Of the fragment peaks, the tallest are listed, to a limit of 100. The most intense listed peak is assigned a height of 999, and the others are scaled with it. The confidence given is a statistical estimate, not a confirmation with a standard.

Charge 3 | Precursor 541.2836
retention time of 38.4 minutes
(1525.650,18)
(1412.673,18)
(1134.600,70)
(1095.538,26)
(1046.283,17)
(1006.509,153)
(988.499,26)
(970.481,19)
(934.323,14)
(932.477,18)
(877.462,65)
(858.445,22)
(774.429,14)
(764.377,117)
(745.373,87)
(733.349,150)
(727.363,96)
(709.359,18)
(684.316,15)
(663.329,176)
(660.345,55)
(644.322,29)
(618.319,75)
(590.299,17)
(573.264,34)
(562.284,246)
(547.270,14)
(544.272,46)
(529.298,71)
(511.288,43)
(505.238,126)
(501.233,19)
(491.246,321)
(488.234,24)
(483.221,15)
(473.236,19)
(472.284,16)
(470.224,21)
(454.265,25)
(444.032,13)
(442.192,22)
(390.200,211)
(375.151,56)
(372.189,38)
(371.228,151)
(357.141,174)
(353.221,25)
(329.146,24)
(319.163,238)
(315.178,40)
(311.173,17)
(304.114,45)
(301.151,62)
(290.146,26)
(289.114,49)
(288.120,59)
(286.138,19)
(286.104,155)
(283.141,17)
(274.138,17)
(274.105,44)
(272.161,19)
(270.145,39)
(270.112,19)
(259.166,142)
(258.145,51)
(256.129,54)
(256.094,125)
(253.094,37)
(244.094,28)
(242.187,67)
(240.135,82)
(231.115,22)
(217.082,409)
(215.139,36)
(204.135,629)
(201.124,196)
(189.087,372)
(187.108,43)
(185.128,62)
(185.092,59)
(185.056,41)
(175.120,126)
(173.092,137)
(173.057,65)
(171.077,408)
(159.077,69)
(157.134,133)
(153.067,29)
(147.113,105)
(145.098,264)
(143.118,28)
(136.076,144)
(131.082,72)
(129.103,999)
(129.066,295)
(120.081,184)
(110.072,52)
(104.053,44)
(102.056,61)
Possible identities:
1. TDSAIKELTTATADGK: 99%
PTMs: none; Elemental formula: C67H116N18O28; Monoisotopic mass: 1620.8206 Da; Intensity explained: 69%; Backbone bonds with an ion: 14 of 15; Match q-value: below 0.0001; Source protein: Methyl-accepting chemotaxis protein (HMPREF9195_00557, A0AA87TFQ9); Protein positions: 464-479; Measured neutral mass: 1620.829 Da
Interpreted peaks: {"immonium E": 102.056, "y1-H2O": 129.103, "internal SA-CO": 131.082, "internal TA-CO": 145.098, "y1": 147.113, "internal AI-CO": 157.134, "internal SA": 159.077, "internal DG": 173.057, "internal TA": 173.092, "internal AI": 185.128, "y2-NH3": 187.108, "a2": 189.087, "y2": 204.135, "internal LT": 215.139, "b2": 217.082, "internal KE-H2O": 240.135, "internal IK": 242.187, "internal ADG": 244.094, "internal DSA-H2O": 256.094, "internal TTA-H2O": 256.129, "internal KE": 258.145, "internal SAI": 272.161, "internal DSA": 274.105, "internal TTA": 274.138, "b3-H2O": 286.104, "internal TAD": 288.120, "y3-H2O": 301.151, "b3": 304.114, "y3": 319.163, "internal IKE-H2O": 353.221, "b4-H2O": 357.141, "internal IKE": 371.228, "y4-H2O": 372.189, "b4": 375.151, "y4": 390.200, "b5-H2O": 470.224, "y5-H2O": 473.236, "b5": 488.234, "y5": 491.246, "y6-H2O": 544.272, "y6": 562.284, "y7": 663.329, "b7-H2O": 727.363, "b7": 745.373, "y8": 764.377, "y9": 877.462, "y10-H2O": 988.499, "y10": 1006.509, "y11": 1134.600}

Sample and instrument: Sample conditions: material: cell pellet. Digestion protease: trypsin. The mass spectrometer used for acquisition was Q Exactive.